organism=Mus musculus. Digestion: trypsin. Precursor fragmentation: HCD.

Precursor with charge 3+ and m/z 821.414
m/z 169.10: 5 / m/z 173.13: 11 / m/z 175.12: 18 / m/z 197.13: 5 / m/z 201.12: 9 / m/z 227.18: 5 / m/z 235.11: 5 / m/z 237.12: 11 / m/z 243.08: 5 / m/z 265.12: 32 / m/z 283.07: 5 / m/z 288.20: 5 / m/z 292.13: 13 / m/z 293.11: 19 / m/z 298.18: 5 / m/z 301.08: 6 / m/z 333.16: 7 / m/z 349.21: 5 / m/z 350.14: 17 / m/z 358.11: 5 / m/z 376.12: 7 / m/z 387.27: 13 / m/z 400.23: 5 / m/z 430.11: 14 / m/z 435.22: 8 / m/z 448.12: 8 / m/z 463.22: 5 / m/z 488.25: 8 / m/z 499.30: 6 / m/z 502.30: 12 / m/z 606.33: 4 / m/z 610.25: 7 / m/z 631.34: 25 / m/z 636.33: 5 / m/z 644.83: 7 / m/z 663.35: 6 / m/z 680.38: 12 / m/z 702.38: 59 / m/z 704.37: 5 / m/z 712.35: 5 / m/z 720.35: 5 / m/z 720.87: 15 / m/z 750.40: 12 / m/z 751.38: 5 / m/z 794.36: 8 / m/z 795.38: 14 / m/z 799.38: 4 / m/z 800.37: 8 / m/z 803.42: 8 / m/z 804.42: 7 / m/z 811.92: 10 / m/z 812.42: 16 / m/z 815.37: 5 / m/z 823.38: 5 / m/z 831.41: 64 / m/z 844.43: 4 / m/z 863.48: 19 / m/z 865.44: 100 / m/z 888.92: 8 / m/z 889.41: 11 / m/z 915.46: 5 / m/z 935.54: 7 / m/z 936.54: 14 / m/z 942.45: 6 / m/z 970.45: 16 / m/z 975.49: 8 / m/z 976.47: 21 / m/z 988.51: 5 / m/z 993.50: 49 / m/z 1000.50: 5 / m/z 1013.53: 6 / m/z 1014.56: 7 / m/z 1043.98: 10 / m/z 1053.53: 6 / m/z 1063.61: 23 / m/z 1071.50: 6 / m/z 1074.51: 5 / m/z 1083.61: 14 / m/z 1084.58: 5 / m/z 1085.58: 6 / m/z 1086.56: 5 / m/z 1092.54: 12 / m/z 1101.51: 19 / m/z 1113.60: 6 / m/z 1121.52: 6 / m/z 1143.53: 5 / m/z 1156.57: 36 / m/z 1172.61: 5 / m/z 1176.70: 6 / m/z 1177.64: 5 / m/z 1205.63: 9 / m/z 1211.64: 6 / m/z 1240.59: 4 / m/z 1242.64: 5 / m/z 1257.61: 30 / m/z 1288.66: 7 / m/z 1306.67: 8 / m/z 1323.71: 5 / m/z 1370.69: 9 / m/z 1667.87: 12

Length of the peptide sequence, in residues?
21 residues in total.

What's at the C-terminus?
Arginine, i.e. R.

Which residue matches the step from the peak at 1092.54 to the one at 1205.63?
Gap: 113.09 | Match: leucine or isoleucine (L/I) | Residue mass: 113.08

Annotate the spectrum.
y1: 175.12
y2: 288.20
y3: 387.27
y4: 502.30
y5: 631.34
y6: 702.38
y7: 865.44
y8: 993.50
y9: 1156.57
y10: 1257.61
y11: 1370.69
y14: 1667.87
y17++: 1000.50
y19++: 1085.58
b2: 293.11
b3: 350.14
b4: 463.22
b5: 610.25
b7: 795.38
b10: 1092.54
b11: 1205.63
b12: 1306.67
y8-H2O: 975.49
y8-NH3: 976.47
y8-H2O++: 488.25
y10-NH3: 1240.59
b9-CH4SO: 915.46
b12-H2O: 1288.66
b12-H2O++: 644.83
a2: 265.12
a4: 435.22
int(SI-CO): 173.13
int(SI): 201.12
int(IL): 227.18
int(YA): 235.11
int(YQ): 292.13
int(PSI): 298.18
int(M(ox)GK): 333.16

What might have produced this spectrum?
1) YEGLM(ox)GKPSILTYQYAEDVIR, probability 99%

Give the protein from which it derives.
Haloacid dehalogenase-like hydrolase domain-containing 5 (Hdhd5, Q91WM2), residues 272 to 292.

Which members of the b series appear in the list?
b2, b3, b4, b5, b7, b10, b11 and b12.

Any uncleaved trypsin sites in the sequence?
No.